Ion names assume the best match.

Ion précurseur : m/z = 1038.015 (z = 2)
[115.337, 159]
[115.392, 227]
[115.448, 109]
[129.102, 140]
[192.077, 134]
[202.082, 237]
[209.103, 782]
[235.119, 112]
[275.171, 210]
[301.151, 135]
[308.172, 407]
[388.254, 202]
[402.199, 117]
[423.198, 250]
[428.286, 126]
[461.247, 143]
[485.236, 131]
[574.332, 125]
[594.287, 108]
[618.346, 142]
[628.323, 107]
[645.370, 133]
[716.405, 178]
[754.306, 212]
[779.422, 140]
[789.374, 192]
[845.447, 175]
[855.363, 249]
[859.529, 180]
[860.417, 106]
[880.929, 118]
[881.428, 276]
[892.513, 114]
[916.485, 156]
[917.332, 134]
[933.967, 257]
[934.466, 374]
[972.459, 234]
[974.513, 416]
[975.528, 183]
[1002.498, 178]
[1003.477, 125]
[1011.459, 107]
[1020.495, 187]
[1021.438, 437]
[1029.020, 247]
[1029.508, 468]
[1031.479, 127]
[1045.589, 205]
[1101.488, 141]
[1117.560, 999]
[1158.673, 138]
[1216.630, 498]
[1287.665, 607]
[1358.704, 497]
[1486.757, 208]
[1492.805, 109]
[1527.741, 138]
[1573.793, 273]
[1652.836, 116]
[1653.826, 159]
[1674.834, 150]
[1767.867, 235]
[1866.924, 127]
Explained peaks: 129.102 y1-H2O | 209.103 b2 | 275.171 y3 | 308.172 b3 | 388.254 y4 | 423.198 b4 | 618.346 y6 | 859.529 y8 | 933.967 y17^2 | 934.466 y17^2 iso1 | 1002.498 y18^2 | 1029.020 p-H2O^2 | 1029.508 p-NH3^2 | 1045.589 y10 | 1101.488 b10 | 1158.673 y11 | 1492.805 y14 | 1652.836 y15 | 1653.826 y15 iso1 | 1767.867 y16 | 1866.924 y17
Putative IDs:
* AHVDC[+57.0215]GNYLADKLTELGAK, near certain, 99%
PTMs: carbamidomethylation on C5; Chemical formula: C89H143N25O30S; Theoretical neutral mass: 2074.0153 Da; Intensity explained: 35%; Bond coverage: 12 of 18; Protein: Glutamine cyclotransferase (DWX27_17885, A0A3E4L368); Taxon: Bacteroides intestinalis
Likely co-fragmented peptide: SNVTTSQAAVSNAEAALNTAR (2+), giving 202.082 b2 | 301.151 b3 | 402.199 b4 | 461.247 y4 | 574.332 y5 | 645.370 y6 | 716.405 y7 | 789.374 b8 | 845.447 y8 | 860.417 b9 | 916.485 y9 | 1117.560 y11 | 1216.630 y12 | 1287.665 y13 | 1358.704 y14 | 1486.757 y15 | 1573.793 y16 | 1674.834 y17

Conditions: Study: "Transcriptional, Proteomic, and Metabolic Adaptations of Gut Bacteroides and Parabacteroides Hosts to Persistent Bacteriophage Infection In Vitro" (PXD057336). Protease: trypsin. Mass spectrometer: Orbitrap Exploris 480. Fragmentation method: HCD.